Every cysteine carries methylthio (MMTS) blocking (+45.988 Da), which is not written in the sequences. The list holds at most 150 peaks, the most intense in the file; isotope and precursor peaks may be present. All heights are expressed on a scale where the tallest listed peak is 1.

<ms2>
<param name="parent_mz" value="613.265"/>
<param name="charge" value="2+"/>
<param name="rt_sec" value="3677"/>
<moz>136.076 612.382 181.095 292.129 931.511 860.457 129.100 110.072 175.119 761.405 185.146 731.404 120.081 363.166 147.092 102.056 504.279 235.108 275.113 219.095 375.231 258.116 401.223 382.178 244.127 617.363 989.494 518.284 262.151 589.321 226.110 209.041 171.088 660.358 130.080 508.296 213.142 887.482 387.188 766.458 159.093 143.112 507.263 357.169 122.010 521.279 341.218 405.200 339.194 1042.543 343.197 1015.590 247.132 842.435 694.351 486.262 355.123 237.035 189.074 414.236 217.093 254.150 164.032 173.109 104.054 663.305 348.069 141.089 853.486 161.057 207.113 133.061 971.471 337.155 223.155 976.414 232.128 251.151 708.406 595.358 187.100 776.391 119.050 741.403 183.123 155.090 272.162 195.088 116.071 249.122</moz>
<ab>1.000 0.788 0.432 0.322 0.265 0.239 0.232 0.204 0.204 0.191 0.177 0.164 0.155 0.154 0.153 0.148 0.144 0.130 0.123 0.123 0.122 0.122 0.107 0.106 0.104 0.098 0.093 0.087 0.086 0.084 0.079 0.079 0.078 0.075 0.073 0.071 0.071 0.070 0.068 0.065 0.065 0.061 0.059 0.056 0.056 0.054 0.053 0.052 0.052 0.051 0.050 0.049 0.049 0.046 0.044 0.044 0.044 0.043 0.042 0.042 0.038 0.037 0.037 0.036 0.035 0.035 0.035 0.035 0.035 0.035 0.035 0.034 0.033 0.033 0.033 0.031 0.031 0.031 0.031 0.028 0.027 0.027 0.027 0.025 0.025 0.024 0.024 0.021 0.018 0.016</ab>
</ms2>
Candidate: CSEENLELSR
Chance of being right: 99%
PTMs: only the fixed ones; Calculated mass: 1224.5115 Da; Explained intensity: 18%; Cleavages seen: 8 of 9; From protein: Lon protease homolog, mitochondrial (LONP1, A0A1D5NYJ2); Position in protein: 453-462; Neutral mass: 1224.515 Da; Stretches of unproven order: C1-S2
Peak assignments: 860.457 y7; 175.119 y1; 731.404 y6; 102.056 immonium E; 504.279 y4; 375.231 y3; 617.363 y5; 989.494 y8; 262.151 y2; 209.041 a2; 122.010 a1; 842.435 y7-H2O; 486.262 y4-H2O; 237.035 b2; 348.069 b3-H2O; 971.471 y8-H2O

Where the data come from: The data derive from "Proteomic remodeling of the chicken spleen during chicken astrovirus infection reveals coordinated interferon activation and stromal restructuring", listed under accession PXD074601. Biological source: Gallus gallus. The sample: strain: specific-pathogen-free White Leghorn; material: spleen; time: 4 days post-infection. Protein digestion was performed with trypsin. The mass spectrometer used for acquisition was Q Exactive.